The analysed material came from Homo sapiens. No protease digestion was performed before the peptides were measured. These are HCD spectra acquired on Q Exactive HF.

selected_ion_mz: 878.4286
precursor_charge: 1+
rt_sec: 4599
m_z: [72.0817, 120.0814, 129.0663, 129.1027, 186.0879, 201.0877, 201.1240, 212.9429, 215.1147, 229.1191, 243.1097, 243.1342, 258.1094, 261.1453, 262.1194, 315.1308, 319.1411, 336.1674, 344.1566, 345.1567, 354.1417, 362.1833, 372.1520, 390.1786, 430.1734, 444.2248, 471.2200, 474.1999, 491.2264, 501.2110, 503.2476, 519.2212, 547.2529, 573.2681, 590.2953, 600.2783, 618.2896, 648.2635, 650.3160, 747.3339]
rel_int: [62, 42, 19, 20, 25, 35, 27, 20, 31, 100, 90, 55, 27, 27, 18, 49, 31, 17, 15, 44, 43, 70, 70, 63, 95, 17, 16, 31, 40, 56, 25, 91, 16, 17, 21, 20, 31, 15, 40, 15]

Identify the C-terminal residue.
L/I, leucine or isoleucine.

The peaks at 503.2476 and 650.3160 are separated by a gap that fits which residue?
Here the gap is 147.0684, a match for phenylalanine (F) with its residue mass of 147.0684.

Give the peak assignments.
261.15 -> y2 +EL, 503.25 -> y6, 650.32 -> y7 +F, 229.12 -> b2 +VE, 547.25 -> b6, 618.29 -> b7 +A, 747.33 -> b8 +E, 243.13 -> y2-H2O, 600.28 -> b7-H2O, 201.12 -> a2, 590.30 -> a7, 186.09 -> internal GGA, 243.11 -> internal GGGA, 258.11 -> internal GAE, 262.12 -> internal FGG, 315.13 -> internal GGAE, 319.14 -> internal FGGG, 72.08 -> imm V, 120.08 -> imm F

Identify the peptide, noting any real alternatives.
VEFGGGAEL, highly likely

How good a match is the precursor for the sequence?
By calculation the m/z is 878.4254, which means an error of +3.6 ppm.

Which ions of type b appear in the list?
b2, b6, b7 and b8.